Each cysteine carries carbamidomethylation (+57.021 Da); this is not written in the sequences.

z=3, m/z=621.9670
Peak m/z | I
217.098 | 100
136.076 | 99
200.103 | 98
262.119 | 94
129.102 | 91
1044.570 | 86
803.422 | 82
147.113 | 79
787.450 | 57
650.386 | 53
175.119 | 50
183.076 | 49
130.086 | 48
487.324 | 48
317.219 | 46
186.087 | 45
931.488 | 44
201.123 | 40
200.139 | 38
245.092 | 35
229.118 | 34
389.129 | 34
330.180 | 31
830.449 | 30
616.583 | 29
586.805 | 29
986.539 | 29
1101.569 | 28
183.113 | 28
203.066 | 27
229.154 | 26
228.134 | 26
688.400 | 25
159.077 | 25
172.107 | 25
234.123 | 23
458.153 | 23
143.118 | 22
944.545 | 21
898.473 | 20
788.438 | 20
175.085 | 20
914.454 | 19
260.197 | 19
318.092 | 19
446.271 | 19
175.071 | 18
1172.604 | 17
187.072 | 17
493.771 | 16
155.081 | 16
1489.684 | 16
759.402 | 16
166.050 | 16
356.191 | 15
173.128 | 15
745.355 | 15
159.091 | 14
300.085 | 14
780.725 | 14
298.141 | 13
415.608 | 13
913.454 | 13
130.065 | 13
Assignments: y1 (147.113), y2 (260.197), y3 (317.219), y5 (487.324), y6 (650.386), y7 (787.450), y9 (986.539), y9²⁺ (493.771), y10 (1101.569), y11 (1172.604), y11²⁺ (586.805), y14 (1489.684), y14²⁺ (745.355), b2 (262.119), y1-H2O (129.102), y1-NH3 (130.086), y8-NH3 (898.473), b2-NH3 (245.092), a2 (234.123), int. GIG (228.134), int. DSD-H2O (300.085), int. DSD (318.092), int. DSDA (389.129), imm. Y (136.076)
Sequence: FNLDSDADAQHYGIGLK [99%]
Theoretical neutral mass: 1862.8799 Da
Intensity explained: 43%
Cleavages seen: 11 of 16
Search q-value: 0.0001
Order taken from the database: F1-N2, D4-D6, A9-Q10, G13-I14

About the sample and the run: The proteins had been digested by trypsin. Which instrument and fragmentation? Q Exactive and HCD.